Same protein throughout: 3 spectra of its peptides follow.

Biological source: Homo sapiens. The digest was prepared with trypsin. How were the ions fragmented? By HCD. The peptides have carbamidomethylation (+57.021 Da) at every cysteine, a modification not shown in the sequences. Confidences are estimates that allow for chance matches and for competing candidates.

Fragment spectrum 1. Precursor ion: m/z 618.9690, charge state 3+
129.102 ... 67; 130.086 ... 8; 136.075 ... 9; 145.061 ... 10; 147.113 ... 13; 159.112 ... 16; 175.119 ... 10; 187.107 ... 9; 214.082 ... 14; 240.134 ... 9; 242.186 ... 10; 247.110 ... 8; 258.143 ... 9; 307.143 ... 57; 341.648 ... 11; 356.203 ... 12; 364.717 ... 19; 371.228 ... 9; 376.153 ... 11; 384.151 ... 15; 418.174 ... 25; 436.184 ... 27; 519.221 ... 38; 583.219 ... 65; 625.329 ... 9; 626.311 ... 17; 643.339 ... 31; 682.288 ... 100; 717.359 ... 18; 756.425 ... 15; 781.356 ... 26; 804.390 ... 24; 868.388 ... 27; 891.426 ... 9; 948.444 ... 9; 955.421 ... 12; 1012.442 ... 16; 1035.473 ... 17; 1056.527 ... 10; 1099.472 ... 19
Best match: LKETNGLSGSSVVM[Oxidation]ECK
Assignment confidence: 99%
Fragment annotation:
129.102 ... 67 "y1-H2O"; 130.086 ... 8 "y1-NH3"; 136.075 ... 9 "none"; 145.061 ... 10 "SG internal"; 147.113 ... 13 "y1"; 159.112 ... 16 "SV-CO internal"; 175.119 ... 10 "none"; 187.107 ... 9 "SV internal"; 214.082 ... 14 "none"; 240.134 ... 9 "KE-H2O internal"; 242.186 ... 10 "b2"; 247.110 ... 8 "VM[Oxidation] internal"; 258.143 ... 9 "KE internal"; 307.143 ... 57 "y2"; 341.648 ... 11 "y5++"; 356.203 ... 12 "none"; 364.717 ... 19 "none"; 371.228 ... 9 "b3"; 376.153 ... 11 "VM[Oxidation]E internal"; 384.151 ... 15 "none"; 418.174 ... 25 "y3-H2O"; 436.184 ... 27 "y3"; 519.221 ... 38 "y4-CH4SO"; 583.219 ... 65 "y4"; 625.329 ... 9 "b6-H2O"; 626.311 ... 17 "b6-NH3"; 643.339 ... 31 "b6"; 682.288 ... 100 "y5"; 717.359 ... 18 "y6-CH4SO"; 756.425 ... 15 "b7"; 781.356 ... 26 "y6"; 804.390 ... 24 "y7-CH4SO"; 868.388 ... 27 "y7"; 891.426 ... 9 "y8-CH4SO"; 948.444 ... 9 "y9-CH4SO"; 955.421 ... 12 "y8"; 1012.442 ... 16 "y9"; 1035.473 ... 17 "y10-CH4SO"; 1056.527 ... 10 "b11-H2O"; 1099.472 ... 19 "y10"

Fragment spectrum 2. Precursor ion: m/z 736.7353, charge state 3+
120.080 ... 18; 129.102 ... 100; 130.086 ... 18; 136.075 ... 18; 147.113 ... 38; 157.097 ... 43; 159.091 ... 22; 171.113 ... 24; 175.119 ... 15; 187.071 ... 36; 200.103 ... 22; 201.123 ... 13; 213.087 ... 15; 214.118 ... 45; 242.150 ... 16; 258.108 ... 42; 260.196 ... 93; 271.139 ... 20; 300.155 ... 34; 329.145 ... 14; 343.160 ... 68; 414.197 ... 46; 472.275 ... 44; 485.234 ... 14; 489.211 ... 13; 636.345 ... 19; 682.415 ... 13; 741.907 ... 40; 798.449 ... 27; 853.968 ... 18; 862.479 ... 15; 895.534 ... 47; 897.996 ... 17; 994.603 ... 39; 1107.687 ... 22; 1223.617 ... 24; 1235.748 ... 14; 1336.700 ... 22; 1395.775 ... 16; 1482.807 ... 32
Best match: [Carbamyl]-LGEAAQLSCQIVGRPLPDIK
Assignment confidence: 99%
Fragment annotation:
120.080 ... 18 "none"; 129.102 ... 100 "a1"; 130.086 ... 18 "y1-NH3"; 136.075 ... 18 "none"; 147.113 ... 38 "y1"; 157.097 ... 43 "b1"; 159.091 ... 22 "none"; 171.113 ... 24 "none"; 175.119 ... 15 "none"; 187.071 ... 36 "GE internal"; 200.103 ... 22 "AQ internal"; 201.123 ... 13 "LS internal"; 213.087 ... 15 "PD internal"; 214.118 ... 45 "b2"; 242.150 ... 16 "QL internal"; 258.108 ... 42 "GEA internal"; 260.196 ... 93 "y2"; 271.139 ... 20 "AAQ internal"; 300.155 ... 34 "none"; 329.145 ... 14 "GEAA internal"; 343.160 ... 68 "b3"; 414.197 ... 46 "b4"; 472.275 ... 44 "y4"; 485.234 ... 14 "b5"; 489.211 ... 13 "QLSC internal"; 636.345 ... 19 "none"; 682.415 ... 13 "y6"; 741.907 ... 40 "y13++"; 798.449 ... 27 "y14++"; 853.968 ... 18 "y15-NH3++"; 862.479 ... 15 "y15++"; 895.534 ... 47 "y8"; 897.996 ... 17 "y16++"; 994.603 ... 39 "y9"; 1107.687 ... 22 "y10"; 1223.617 ... 24 "none"; 1235.748 ... 14 "y11"; 1336.700 ... 22 "none"; 1395.775 ... 16 "y12"; 1482.807 ... 32 "y13"

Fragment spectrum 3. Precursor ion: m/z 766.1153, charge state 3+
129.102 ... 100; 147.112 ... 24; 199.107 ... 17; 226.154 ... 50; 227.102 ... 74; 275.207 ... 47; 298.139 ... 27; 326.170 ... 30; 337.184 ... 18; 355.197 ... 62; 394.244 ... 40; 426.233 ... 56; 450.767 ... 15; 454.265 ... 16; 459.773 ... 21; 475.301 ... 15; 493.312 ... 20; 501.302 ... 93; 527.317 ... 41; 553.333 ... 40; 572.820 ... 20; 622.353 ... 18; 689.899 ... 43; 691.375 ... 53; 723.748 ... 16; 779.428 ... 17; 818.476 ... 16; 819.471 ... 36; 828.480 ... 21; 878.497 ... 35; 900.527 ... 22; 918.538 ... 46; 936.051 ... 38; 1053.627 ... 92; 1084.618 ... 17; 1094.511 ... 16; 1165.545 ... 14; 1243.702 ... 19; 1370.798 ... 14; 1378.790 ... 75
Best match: KPEAPPAKVPEVPKEVVPEKK
Assignment confidence: 99%
Fragment annotation:
129.102 ... 100 "y1-H2O"; 147.112 ... 24 "y1"; 199.107 ... 17 "PE-CO internal"; 226.154 ... 50 "b2"; 227.102 ... 74 "PE internal"; 275.207 ... 47 "y2"; 298.139 ... 27 "PEA internal"; 326.170 ... 30 "VPE internal"; 337.184 ... 18 "b3-H2O"; 355.197 ... 62 "b3"; 394.244 ... 40 "PPAK internal"; 426.233 ... 56 "b4"; 450.767 ... 15 "b9-H2O++"; 454.265 ... 16 "KVPE internal"; 459.773 ... 21 "b9++"; 475.301 ... 15 "none"; 493.312 ... 20 "PPAKV internal"; 501.302 ... 93 "y4"; 527.317 ... 41 "y9++"; 553.333 ... 40 "PKEVV internal"; 572.820 ... 20 "b11++"; 622.353 ... 18 "b12++"; 689.899 ... 43 "y12++"; 691.375 ... 53 "b7"; 723.748 ... 16 "none"; 779.428 ... 17 "none"; 818.476 ... 16 "none"; 819.471 ... 36 "b8"; 828.480 ... 21 "y7"; 878.497 ... 35 "none"; 900.527 ... 22 "b9-H2O"; 918.538 ... 46 "b9"; 936.051 ... 38 "y17++"; 1053.627 ... 92 "y9"; 1084.618 ... 17 "y20++"; 1094.511 ... 16 "none"; 1165.545 ... 14 "none"; 1243.702 ... 19 "b12"; 1370.798 ... 14 "none"; 1378.790 ... 75 "y12"

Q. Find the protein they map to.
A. Titin (TTN, Q8WZ42).